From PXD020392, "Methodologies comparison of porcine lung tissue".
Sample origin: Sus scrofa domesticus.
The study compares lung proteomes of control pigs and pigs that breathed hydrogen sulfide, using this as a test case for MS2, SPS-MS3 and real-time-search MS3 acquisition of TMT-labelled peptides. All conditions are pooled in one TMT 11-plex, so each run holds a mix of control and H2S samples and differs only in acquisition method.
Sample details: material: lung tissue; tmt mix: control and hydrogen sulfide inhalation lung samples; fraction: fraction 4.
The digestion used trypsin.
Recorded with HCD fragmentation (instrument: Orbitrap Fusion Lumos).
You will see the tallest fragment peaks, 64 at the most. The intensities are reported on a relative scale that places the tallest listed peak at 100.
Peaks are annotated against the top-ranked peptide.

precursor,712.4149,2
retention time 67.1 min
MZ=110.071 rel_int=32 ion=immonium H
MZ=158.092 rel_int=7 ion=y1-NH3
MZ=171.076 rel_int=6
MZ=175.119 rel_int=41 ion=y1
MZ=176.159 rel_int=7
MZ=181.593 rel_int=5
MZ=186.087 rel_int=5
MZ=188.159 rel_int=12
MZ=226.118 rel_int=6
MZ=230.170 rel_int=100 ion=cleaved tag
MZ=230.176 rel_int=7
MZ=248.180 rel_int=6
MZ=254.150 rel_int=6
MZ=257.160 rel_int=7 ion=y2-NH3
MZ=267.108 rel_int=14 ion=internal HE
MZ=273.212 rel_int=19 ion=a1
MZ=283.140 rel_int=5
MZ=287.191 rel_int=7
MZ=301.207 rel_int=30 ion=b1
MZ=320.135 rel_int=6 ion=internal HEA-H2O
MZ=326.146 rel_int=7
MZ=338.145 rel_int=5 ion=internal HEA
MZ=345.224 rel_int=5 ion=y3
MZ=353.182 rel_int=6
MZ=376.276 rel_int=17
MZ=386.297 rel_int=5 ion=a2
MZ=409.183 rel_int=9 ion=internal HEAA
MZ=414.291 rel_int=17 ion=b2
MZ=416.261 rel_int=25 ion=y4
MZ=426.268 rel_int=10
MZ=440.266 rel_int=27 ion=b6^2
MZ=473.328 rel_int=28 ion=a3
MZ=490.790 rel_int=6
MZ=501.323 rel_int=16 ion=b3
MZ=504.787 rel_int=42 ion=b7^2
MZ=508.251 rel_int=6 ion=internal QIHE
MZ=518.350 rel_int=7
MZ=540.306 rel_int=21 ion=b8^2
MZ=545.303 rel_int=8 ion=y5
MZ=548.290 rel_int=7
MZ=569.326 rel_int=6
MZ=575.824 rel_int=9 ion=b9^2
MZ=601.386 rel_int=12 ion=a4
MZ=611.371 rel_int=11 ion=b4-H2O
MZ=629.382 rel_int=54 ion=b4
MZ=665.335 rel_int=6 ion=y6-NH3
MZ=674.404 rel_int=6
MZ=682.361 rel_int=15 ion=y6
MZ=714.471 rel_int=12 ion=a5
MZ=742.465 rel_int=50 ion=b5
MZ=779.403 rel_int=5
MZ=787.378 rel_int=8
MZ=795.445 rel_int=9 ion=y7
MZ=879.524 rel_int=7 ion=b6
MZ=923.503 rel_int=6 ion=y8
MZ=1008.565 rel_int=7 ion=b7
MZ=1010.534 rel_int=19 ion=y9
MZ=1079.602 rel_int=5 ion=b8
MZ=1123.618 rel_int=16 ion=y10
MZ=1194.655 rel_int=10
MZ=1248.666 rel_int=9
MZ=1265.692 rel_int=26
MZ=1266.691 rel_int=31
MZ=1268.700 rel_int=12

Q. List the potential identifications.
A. [+229.1629]-ALSQIHEAAVR - 0.99

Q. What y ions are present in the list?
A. y1, y3, y4, y5, y6, y7, y8, y9 and y10.

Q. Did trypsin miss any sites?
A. None.

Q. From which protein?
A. Myoferlin (MYOF, A0A8D1DCJ4), residues 729 to 739; it is shared, with other genes numbering 3.